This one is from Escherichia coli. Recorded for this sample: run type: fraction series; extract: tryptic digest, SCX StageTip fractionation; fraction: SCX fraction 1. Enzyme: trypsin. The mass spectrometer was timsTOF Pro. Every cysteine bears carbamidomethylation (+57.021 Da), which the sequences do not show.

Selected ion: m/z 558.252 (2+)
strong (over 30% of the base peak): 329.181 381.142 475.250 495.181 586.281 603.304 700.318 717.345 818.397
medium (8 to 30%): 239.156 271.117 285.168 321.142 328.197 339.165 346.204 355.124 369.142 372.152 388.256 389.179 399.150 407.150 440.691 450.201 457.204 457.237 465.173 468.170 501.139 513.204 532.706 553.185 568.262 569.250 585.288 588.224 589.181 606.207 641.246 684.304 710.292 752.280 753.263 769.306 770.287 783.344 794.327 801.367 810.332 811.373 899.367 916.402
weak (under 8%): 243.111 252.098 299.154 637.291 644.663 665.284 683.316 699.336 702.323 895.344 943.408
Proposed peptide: [Gln->pyro-Glu]-QADTNQEQAK - high, 99%
Calculated monoisotopic mass: 1114.4891 Da
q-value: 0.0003
Source protein: Sec-independent protein translocase protein TatA (tatA, P69430)
Position in protein: 68-77
Species: Escherichia coli
Residues the ladder does not order: Q1-D3, Q8-K10
Assignments:
346.20: y3
475.25: y4
603.30: y5
717.35: y6
818.40: y7
399.15: b4
641.25: b6
770.29: b7
328.20: y3-H2O
329.18: y3-NH3
457.24: y4-H2O
585.29: y5-H2O
586.28: y5-NH3
699.34: y6-H2O
700.32: y6-NH3
801.37: y7-NH3
916.40: y8-NH3
381.14: b4-H2O
495.18: b5-H2O
752.28: b7-H2O
753.26: b7-NH3